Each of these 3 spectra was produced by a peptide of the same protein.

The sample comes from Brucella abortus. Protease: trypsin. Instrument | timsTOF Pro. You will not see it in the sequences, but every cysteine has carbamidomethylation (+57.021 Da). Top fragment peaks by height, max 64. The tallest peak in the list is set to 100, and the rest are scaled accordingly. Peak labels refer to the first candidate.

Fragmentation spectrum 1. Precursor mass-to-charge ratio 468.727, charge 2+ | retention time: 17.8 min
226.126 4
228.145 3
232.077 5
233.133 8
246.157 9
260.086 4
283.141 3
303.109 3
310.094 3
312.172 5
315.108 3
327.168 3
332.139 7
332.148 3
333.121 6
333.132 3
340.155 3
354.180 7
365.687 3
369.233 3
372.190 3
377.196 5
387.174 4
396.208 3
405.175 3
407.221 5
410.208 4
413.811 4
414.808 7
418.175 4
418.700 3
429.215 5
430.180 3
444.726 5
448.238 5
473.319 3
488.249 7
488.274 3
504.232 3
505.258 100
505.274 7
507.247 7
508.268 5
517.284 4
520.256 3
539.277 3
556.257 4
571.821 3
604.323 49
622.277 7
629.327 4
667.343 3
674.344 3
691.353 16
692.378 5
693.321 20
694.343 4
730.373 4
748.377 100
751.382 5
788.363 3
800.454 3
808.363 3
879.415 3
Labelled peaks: 228.145 -> y2-H2O; 246.157 -> y2; 315.108 -> b4-H2O; 333.121 -> b4; 365.687 -> y8-H2O++; 377.196 -> y3; 448.238 -> y4; 505.258 -> y5; 604.323 -> y6; 691.353 -> y7; 730.373 -> y8-H2O; 748.377 -> y8; 879.415 -> y9
Top candidate: GMGSVGAMAR (0.90)

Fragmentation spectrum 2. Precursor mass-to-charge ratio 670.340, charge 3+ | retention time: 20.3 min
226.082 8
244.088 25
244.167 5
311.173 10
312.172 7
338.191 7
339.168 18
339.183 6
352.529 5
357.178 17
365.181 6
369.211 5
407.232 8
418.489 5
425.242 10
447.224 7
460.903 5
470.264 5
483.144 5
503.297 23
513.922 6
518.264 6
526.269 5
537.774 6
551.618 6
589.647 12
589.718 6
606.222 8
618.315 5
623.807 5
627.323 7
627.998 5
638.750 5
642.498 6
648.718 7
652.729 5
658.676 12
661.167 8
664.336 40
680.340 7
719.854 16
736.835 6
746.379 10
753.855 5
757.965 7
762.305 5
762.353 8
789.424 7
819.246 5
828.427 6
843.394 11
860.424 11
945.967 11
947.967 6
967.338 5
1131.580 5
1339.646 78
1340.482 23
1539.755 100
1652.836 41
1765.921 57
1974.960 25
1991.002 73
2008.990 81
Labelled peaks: 226.082 -> b2-H2O; 339.168 -> b3-H2O; 357.178 -> b3; 365.181 -> y6-NH3++; 470.264 -> b4; 503.297 -> y4; 551.618 -> y14+++; 618.315 -> y5; 623.807 -> b11-NH3++; 627.323 -> y16+++; 664.336 -> parent-H2O+++; 719.854 -> y12++; 746.379 -> y6; 753.855 -> b13++; 789.424 -> b7-H2O; 843.394 -> y7-NH3; 860.424 -> y7; 1131.580 -> b10-H2O; 1339.646 -> y11; 1539.755 -> y13; 1652.836 -> y14; 1765.921 -> y15
Top candidate: ENLITVHENVNQDEAKR (0.99)

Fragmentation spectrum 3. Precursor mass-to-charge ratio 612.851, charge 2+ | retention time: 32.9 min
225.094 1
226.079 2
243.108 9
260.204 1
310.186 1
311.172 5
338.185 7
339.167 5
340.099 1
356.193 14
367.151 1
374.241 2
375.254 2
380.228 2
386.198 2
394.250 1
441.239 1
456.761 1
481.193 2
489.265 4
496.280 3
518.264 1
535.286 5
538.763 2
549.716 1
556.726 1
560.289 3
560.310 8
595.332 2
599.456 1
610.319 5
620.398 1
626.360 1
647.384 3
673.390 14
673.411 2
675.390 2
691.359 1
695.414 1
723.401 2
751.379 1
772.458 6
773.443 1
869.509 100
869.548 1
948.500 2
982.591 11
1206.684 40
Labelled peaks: 226.079 -> b2-NH3; 243.108 -> b2; 338.185 -> b3-H2O; 339.167 -> b3-NH3; 356.193 -> b3; 374.241 -> y4; 489.265 -> y5; 496.280 -> int. PVIAD; 535.286 -> b5-NH3; 560.310 -> y6; 647.384 -> b6-H2O; 673.390 -> y7; 772.458 -> y8; 869.509 -> y9; 982.591 -> y10
Top candidate: QNIPVIADGGIK (0.99)

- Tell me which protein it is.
  Inosine-5'-monophosphate dehydrogenase (guaB, Q577G1).

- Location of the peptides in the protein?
  ENLITVHENVNQDEAKR (165-181), QNIPVIADGGIK (339-350), GMGSVGAMAR (395-404).

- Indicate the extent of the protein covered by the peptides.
  Together they cover 39 out of 497 residues (8%).